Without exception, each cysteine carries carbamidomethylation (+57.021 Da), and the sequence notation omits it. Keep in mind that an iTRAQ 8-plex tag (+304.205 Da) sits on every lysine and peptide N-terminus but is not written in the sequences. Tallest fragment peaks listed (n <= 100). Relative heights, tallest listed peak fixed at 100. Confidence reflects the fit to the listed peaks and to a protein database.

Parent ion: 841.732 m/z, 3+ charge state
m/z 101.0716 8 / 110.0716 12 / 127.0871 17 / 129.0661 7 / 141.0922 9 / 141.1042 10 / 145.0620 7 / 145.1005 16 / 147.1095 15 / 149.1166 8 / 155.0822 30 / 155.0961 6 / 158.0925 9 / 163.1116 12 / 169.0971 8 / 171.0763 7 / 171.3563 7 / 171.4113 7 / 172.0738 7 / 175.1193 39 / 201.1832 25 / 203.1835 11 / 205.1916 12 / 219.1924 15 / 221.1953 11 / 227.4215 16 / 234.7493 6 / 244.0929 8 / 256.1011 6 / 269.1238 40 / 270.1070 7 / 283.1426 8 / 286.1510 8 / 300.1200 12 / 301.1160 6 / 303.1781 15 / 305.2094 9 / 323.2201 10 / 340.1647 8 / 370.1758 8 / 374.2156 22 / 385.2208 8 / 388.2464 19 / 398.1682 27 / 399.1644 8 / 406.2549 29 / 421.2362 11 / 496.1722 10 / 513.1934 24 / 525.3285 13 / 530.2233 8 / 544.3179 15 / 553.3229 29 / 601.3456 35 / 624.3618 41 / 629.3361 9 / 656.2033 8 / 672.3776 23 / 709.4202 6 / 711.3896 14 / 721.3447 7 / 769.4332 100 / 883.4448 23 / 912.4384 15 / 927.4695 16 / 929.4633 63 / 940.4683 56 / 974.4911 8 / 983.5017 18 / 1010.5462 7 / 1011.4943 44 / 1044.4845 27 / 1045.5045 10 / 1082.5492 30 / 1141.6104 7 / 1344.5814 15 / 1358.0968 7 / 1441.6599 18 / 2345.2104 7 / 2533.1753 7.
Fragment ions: y1 at 175.1193, y2 at 303.1781, y3 at 374.2156, y5 at 544.3179, y6 at 601.3456, y7 at 672.3776, y8 at 769.4332, y8++ at 385.2208, y9 at 929.4633, y10 at 1044.4845, y13 at 1344.5814, y14 at 1441.6599, b1 at 406.2549, b2 at 553.3229, b3 at 624.3618, b4 at 711.3896, b6 at 883.4448, b7 at 940.4683, b8 at 1011.4943, b9 at 1082.5492, y1-NH3 at 158.0925, y2-NH3 at 286.1510, y9-NH3 at 912.4384, a2 at 525.3285, int(PG-CO) at 127.0871, int(GA) at 129.0661, int(SG) at 145.0620, int(PG) at 155.0822, int(AP) at 169.0971, int(NE) at 244.0929, int(PGN) at 269.1238, int(PAGG) at 283.1426, int(GNE) at 301.1160, int(PGNE) at 398.1682, int(PGNED) at 513.1934, imm. Q at 101.0716
Peptide candidates:
1) TFASGDGAAPGNEDCPAGGLAQR, 0.99
Elemental formula: C97[13C]7H163N32[15N]O38S | Monoisotopic mass: 2522.1763 Da | Explained intensity: 66% | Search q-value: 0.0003 | Precursor neutral mass: 2522.174 Da | Order taken from the database: G5-D6, G11-E13, G19-L20

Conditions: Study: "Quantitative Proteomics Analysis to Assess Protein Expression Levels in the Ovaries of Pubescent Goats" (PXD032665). Sampled organism(s): Capra hircus. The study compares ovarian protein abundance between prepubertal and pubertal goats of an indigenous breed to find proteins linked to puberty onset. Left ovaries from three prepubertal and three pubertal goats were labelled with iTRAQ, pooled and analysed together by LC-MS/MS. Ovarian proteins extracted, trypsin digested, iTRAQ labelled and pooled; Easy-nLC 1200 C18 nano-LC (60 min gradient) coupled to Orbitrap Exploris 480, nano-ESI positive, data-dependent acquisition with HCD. Conditions of this sample: strain: Anhui white goat; material: ovary; itraq mix: prepubertal and pubertal ovaries. Digestion of the proteins employed trypsin.